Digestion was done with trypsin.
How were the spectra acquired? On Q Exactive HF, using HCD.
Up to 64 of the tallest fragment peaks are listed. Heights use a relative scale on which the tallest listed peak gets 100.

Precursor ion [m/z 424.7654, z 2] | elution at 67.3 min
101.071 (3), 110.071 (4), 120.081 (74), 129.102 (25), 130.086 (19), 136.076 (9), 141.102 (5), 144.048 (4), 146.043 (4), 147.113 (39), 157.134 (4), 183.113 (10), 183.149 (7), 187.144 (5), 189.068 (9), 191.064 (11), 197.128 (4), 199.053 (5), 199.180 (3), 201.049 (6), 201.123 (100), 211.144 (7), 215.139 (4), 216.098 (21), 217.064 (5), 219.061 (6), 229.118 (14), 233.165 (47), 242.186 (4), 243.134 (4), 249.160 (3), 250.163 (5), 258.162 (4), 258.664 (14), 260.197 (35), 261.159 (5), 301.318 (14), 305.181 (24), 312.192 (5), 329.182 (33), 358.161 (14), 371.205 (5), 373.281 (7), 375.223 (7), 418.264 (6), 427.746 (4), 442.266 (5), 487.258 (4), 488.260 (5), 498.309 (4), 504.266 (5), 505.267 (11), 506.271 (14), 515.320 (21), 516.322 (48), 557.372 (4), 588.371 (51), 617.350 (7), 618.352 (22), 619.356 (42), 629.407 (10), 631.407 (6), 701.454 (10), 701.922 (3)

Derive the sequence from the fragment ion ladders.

Neutral mass 847.516 Da (precursor m/z 424.7654, 2+).

The y series goes from the C-terminus, and its starting value is water plus a proton (19.018):
y1 147.113: +128.095 = K
y2 260.197: +113.084 = L/I
y3 373.281: +113.084 = L/I
y5 588.371: +215.090 = perhaps N + T, or Q + S (order unknown)
y6 701.454: +113.083 = L/I
How far from the last y ion to MH+? 147.07 = F

Result: FL[215.090 Da]LLK, incomplete where a mass is shown. Each L may be isoleucine.

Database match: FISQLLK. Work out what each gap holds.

Gap 215.090 -> SQ (215.091)
Calculated mass 847.517 Da; observed 847.516 Da.

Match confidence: fairly confident
What each peak is:
- immonium Q, 101.071
- immonium F, 120.081
- y1-H2O, 129.102
- y1-NH3, 130.086
- y1, 147.113
- a2, 233.165
- y2-H2O, 242.186
- y2, 260.197
- b2, 261.159
- internal ISQ, 329.182
- y3, 373.281
- internal ISQL, 442.266
- y5, 588.371
- y6, 701.454